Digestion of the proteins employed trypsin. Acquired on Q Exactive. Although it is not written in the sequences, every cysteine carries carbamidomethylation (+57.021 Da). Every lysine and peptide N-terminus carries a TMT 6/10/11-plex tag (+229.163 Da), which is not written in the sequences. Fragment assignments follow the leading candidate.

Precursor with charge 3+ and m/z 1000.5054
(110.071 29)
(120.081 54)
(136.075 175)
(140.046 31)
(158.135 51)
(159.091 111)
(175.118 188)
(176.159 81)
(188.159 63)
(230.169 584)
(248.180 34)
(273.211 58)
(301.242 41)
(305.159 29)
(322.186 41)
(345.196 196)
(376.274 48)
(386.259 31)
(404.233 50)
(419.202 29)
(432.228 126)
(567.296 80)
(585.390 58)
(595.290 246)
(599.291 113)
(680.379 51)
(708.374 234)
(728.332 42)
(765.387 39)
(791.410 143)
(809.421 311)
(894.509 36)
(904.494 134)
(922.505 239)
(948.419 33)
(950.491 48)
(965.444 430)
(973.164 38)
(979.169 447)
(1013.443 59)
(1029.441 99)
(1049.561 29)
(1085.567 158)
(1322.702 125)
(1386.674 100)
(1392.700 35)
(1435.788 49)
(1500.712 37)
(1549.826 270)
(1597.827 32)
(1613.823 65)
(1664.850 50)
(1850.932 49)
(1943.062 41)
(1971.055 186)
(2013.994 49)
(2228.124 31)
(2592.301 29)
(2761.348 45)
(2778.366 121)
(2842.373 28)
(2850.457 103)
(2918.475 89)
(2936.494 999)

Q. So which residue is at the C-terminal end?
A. That is arginine (R).

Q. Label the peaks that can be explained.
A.
175.12	y1 +R
322.19	y2 +F
599.29	y4 +YN
728.33	y5 +E
1029.44	y8 +PGM(ox)
345.20	b1 +D
432.23	b2 +S
595.29	b3 +Y
708.37	b4 +I
809.42	b5 +T
922.51	b6 +I
1085.57	b7 +Y
1386.67	b9 +WD
1500.71	b10 +N
1971.06	b12 +IK
305.16	y2-NH3
419.20	y3-NH3
965.44	y8-CH4SO
1322.70	y9-CH4SO
1435.79	y10-CH4SO
1549.83	y11-CH4SO
1664.85	y12-CH4SO
1850.93	y13-CH4SO
2013.99	y14-CH4SO
2228.12	y16-CH4SO
791.41	b5-H2O
904.49	b6-H2O
404.23	a2
567.30	a3
680.38	a4
894.51	a6
1943.06	a12
979.17	prec-CH4SO+++
585.39	int NIK
120.08	F immonium
136.08	Y immonium
159.09	W immonium
230.17	whole tag

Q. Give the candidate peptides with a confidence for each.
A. {"DSYITIYWDNIKPGM(ox)EYNFR": 0.99}

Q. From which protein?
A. Metalloendopeptidase (NEMVEDRAFT_v1g140744, A7T0S0), residues 129 to 148.